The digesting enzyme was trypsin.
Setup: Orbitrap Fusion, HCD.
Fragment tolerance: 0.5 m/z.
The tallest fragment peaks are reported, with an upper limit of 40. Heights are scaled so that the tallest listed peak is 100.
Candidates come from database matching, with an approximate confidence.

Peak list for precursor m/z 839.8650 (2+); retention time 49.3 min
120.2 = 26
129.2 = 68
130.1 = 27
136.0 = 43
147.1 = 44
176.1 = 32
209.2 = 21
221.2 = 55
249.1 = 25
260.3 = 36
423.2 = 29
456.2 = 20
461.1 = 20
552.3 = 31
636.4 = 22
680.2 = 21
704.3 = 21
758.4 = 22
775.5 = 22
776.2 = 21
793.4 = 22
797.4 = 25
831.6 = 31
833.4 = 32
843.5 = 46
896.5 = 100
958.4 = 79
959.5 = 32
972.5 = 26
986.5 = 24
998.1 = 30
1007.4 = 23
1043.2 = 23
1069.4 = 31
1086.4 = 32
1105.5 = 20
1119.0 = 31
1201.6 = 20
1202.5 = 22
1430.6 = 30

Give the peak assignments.
147.1: y1, 260.3: y2, 423.2: y3, 552.3: y4, 680.2: y5, 843.5: y6, 958.4: y7, 1086.4: y8, 1201.6: y9, 1430.6: y11, 249.1: b2, 129.2: y1-18, 461.1: b4-17, 704.3: b6-17, 221.2: a2, 136.0: Imm-Y, 959.5: y7 iso1

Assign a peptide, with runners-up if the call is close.
- FTDNDQDYQEYLK (99%)